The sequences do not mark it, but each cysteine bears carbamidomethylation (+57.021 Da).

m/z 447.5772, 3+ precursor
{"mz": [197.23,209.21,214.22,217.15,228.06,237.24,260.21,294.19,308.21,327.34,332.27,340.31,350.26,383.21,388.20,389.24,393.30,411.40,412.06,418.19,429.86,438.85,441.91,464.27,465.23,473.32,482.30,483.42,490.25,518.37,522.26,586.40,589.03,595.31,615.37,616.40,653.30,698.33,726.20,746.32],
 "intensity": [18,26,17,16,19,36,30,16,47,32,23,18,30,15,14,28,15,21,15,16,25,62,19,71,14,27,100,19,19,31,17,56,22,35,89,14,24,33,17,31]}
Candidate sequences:
* HVINMCLNVIK	0.99
Mods: only the fixed ones; Chemical formula: C58H101N17O15S2; Calculated mass: 1339.7104 Da; Matched intensity: 37%; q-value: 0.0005; Protein match: COP9 signalosome complex subunit 1 (Gps1, Q99LD4); Residues: 177-187; Order not shown by the fragments: H1-I3, N8-V9, I10-K11
Matched peaks: 209.21 [a2] | 237.24 [b2 or y4++] | 260.21 [y2] | 294.19 [y5++] | 332.27 [b3-H2O] | 350.26 [b3] | 441.91 [precursor-H2O+++] | 464.27 [b4] | 465.23 [b4 iso1] | 473.32 [y4] | 586.40 [y5] | 589.03 [b10-H2O++] | 595.31 [b5] | 746.32 [y6]

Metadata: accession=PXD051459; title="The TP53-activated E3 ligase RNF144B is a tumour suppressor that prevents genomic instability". Sample from Mus musculus. The study asks which proteins the TP53 target E3 ubiquitin ligase RNF144B controls during suppression of transformation. Oncogene-expressing (E1A and HRas G12V) mouse embryonic fibroblasts carrying a control shRNA against Renilla luciferase or an shRNA against Rnf144b were compared by label-free steady-state proteomics in three biological replicates each. The proteins underwent trypsin digestion. The measurements used Orbitrap Eclipse as the mass spectrometer and HCD for fragmentation. MS2 resolution: low (0.5 m/z tolerance).